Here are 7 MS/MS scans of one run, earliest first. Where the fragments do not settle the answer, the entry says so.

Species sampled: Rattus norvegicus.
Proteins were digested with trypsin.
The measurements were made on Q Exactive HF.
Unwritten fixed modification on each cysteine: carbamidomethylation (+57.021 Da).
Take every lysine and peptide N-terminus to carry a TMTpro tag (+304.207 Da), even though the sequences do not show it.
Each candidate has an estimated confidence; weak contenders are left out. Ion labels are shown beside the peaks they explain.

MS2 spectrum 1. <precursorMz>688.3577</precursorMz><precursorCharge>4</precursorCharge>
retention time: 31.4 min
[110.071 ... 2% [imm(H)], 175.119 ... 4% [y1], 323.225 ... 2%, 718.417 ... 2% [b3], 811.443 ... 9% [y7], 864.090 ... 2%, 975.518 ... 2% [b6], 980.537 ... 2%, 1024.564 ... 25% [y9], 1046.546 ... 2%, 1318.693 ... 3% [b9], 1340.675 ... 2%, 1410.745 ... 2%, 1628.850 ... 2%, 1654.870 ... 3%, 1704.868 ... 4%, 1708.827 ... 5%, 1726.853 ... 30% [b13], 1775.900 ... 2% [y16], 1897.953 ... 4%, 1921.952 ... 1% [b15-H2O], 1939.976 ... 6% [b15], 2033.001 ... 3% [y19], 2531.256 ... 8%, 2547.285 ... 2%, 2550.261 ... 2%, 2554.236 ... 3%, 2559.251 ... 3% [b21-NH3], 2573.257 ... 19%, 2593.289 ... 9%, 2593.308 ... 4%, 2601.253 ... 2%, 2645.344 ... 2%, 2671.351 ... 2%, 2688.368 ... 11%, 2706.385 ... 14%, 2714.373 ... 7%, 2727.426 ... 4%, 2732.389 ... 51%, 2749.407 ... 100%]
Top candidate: RQEGAETLELSADGRPVTTHTR plus a sodium ion in place of a proton (+21.982 Da), site not determined
Estimated confidence: 0.40

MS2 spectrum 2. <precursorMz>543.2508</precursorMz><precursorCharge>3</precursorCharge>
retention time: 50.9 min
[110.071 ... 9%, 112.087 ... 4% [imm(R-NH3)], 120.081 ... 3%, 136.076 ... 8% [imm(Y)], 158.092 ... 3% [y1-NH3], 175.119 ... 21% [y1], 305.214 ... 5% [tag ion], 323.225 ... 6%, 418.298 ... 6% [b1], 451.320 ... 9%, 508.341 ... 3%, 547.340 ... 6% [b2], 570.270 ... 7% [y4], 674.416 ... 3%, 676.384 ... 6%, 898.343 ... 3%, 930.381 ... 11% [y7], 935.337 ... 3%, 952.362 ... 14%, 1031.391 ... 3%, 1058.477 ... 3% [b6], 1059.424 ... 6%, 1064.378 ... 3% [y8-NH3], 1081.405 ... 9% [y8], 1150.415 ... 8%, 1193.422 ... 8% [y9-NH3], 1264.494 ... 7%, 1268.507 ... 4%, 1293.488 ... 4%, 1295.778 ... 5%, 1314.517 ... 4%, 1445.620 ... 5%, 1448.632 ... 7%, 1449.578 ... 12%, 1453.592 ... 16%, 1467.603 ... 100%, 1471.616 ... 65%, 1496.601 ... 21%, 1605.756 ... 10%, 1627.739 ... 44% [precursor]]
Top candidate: IEEACEMYTR, carrying a sodium ion in place of a proton (+21.982 Da) at an undetermined site
Estimated confidence: 0.90
Taxon: Rattus norvegicus

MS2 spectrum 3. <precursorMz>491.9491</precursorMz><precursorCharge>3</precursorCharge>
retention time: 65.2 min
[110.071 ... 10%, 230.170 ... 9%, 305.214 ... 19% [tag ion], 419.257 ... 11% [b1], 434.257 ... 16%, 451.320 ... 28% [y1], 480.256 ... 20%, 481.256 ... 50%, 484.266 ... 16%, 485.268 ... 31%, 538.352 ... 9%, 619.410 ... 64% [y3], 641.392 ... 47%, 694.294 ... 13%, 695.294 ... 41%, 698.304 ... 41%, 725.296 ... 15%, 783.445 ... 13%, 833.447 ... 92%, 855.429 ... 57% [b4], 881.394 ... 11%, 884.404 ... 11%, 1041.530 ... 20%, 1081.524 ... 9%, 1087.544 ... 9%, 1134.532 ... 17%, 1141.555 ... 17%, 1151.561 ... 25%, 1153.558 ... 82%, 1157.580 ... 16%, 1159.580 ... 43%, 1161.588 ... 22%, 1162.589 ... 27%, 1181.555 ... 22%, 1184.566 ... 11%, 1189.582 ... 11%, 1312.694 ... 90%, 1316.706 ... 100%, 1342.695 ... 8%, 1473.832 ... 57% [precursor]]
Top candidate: NWLDPAK with a sodium ion in place of a proton (+21.982 Da); the site is not settled
Estimated confidence: 0.25

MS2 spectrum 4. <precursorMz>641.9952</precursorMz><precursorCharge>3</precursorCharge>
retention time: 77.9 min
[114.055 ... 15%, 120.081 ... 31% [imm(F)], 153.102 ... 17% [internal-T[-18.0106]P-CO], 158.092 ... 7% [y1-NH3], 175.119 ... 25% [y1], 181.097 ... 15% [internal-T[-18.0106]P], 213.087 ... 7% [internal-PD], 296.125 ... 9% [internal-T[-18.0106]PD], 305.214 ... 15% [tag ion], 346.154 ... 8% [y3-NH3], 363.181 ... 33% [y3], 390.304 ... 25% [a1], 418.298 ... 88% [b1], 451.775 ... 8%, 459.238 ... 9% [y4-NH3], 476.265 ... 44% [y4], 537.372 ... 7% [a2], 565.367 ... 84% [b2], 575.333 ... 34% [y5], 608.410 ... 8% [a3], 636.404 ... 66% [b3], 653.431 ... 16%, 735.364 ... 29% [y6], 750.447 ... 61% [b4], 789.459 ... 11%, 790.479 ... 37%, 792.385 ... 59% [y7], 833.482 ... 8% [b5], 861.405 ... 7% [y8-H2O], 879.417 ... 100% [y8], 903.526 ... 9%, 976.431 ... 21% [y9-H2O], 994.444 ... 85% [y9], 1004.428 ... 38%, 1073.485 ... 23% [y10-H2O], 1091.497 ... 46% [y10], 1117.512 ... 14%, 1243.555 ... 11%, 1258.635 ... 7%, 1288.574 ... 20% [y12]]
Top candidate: IFANT[-18.0106]PDSGCVLGMR
Estimated confidence: 0.85
Modifications: dehydration on T5
Explained intensity: 86%
Taxon: Rattus norvegicus

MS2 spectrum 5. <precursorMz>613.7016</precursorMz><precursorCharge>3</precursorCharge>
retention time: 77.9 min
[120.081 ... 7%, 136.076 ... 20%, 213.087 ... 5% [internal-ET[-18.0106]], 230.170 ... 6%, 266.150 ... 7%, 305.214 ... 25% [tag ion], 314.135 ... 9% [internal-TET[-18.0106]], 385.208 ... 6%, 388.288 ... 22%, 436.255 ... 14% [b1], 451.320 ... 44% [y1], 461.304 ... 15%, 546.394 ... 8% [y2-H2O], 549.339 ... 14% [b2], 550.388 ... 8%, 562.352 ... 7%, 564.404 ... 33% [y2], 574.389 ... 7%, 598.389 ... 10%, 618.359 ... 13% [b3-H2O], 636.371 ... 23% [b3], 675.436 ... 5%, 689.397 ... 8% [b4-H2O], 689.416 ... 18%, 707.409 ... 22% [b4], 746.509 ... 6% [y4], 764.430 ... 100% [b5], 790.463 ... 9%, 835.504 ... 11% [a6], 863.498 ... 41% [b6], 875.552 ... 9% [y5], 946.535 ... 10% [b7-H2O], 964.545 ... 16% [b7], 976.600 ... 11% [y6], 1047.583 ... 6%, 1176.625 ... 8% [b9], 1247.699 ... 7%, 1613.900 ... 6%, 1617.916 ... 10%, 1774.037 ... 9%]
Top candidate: MLSAGVTET[-18.0106]VLK
Estimated confidence: 0.85
Modifications: dehydration on T9
Explained intensity: 70%
Taxon: Rattus norvegicus

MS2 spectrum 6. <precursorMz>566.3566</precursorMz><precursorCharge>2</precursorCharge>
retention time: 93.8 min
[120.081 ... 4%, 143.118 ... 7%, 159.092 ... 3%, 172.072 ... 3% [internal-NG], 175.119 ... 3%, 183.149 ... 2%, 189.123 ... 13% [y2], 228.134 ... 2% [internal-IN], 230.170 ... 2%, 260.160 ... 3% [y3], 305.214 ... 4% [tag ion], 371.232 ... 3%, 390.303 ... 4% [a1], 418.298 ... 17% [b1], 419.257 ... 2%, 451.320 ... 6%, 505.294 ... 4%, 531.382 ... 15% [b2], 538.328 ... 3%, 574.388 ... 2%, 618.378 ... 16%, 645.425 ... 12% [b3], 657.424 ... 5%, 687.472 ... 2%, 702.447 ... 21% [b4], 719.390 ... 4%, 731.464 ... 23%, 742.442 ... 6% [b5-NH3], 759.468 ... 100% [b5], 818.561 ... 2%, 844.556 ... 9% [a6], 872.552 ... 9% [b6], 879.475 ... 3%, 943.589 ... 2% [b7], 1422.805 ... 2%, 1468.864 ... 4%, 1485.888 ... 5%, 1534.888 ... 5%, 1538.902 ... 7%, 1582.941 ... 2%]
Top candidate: LINGGIAGL
Estimated confidence: 0.99
Modifications: only the fixed ones
Explained intensity: 64%

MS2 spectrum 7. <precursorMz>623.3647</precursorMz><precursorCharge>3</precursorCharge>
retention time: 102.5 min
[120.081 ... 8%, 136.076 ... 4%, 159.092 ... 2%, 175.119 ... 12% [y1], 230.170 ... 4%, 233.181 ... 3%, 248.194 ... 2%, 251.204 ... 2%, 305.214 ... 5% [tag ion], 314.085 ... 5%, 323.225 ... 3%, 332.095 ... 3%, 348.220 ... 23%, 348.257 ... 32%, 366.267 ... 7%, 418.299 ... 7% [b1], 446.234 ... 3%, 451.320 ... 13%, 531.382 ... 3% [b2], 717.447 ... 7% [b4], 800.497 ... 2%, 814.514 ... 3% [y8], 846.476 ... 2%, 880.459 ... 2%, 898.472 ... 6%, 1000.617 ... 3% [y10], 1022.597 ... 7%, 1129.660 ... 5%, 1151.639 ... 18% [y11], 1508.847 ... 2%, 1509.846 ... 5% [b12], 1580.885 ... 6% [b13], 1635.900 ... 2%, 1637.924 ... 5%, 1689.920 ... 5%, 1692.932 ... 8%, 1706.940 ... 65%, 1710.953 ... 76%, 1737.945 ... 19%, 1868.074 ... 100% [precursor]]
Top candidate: LIADESVSLLAAALR with a sodium ion in place of a proton (+21.982 Da); the site is not settled
Estimated confidence: 0.40